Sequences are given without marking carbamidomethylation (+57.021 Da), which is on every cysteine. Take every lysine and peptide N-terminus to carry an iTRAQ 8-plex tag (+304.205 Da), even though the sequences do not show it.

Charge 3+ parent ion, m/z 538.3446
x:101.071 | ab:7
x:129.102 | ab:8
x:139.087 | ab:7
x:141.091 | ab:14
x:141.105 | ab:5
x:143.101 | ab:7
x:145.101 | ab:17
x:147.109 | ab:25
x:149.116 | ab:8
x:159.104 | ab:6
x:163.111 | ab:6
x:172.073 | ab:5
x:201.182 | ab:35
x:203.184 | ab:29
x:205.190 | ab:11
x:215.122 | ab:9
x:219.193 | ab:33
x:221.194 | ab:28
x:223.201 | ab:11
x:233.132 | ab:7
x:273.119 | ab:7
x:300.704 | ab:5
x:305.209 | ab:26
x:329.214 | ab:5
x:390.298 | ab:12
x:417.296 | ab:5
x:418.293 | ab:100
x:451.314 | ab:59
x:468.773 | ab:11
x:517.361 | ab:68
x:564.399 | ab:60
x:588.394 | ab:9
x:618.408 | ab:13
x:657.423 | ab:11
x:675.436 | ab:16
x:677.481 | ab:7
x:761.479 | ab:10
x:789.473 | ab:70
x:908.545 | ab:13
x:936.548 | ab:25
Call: IVTGNFILK, probability 99%
Chemical formula: C62[13C]14H129N17[15N]2O18 | Mass error: -3.3 ppm | Intensity explained: 61% | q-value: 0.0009 | Protein: F-box protein 22 (FBXO22, A0A8C2QY18) | Organism: Capra hircus | Precursor neutral mass: 1612.012 Da | Order not shown by the fragments: none
Explained peaks: 273.119 is int. TGN, 305.209 is tag ion, 390.298 is a1, 418.293 is b1, 451.314 is y1, 517.361 is b2, 564.399 is y2, 618.408 is b3, 657.423 is b4-H2O, 675.436 is b4, 677.481 is y3, 761.479 is a5, 789.473 is b5, 908.545 is a6, 936.548 is b6

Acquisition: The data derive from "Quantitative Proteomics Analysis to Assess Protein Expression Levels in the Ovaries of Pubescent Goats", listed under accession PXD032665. Organism: Capra hircus. Digestion: trypsin. Spectrometer: Q Exactive HF.